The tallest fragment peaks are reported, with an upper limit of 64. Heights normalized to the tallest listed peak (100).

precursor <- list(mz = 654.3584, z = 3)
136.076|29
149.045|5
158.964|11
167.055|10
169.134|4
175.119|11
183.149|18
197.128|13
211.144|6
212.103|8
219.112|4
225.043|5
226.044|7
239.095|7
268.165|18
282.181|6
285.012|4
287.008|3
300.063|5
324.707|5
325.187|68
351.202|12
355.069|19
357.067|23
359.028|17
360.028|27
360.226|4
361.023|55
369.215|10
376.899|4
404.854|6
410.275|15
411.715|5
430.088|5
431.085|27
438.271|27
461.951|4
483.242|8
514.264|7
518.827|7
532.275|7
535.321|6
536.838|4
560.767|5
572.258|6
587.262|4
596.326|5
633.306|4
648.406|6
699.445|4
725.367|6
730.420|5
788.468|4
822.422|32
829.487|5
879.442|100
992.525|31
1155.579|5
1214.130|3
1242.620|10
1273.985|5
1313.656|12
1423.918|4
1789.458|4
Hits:
1. [Delta:H(2)C(2)]-LGAGIPIASYIGPEINGHR - 90%
PTMs: an acetaldehyde adduct on the N-terminus | Calculated mass: 1960.0530 Da | Mass error: +0.2 ppm | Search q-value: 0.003 | Protein match: YNCE-like beta-propeller domain-containing protein (NCAV_0415, A0A2K5APS5) | Protein's organism: Candidatus Nitrosocaldus | Measured neutral mass: 1960.053 Da
Fragment assignments:
immonium Y 136.076
a2 169.134
y1 175.119
internal-IP-CO 183.149
b2 197.128
internal-IP 211.144
b3 268.165
internal-PIA 282.181
b4 325.187
internal-PIAS 369.215
a5 410.275
y7++ 411.715
b5 438.271
y4 483.242
internal-PIASY 532.275
b6 535.321
y5 596.326
b7 648.406
y6 725.367
b9-H2O 788.468
y7 822.422
y8 879.442
y9 992.525
y10 1155.579
y11 1242.620
y12 1313.656

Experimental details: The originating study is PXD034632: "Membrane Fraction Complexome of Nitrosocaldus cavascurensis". Derived from Candidatus Nitrosocaldus cavascurensis. Sample details: material: cell membrane fraction; medium: freshwater medium with 1 mM ammonium chloride and 1 mM pyruvate; setting: bioreactor batch culture at 68 °C, pH 7.0; extract: n-dodecyl-beta-D-maltoside solubilized membrane proteins, blue-native PAGE gel bands. Proteins were cut into peptides with trypsin. Acquisition was done on Q Exactive HF. These are deconvoluted peaks, so an ion of higher charge, the precursor included, can appear at its 1+ m/z.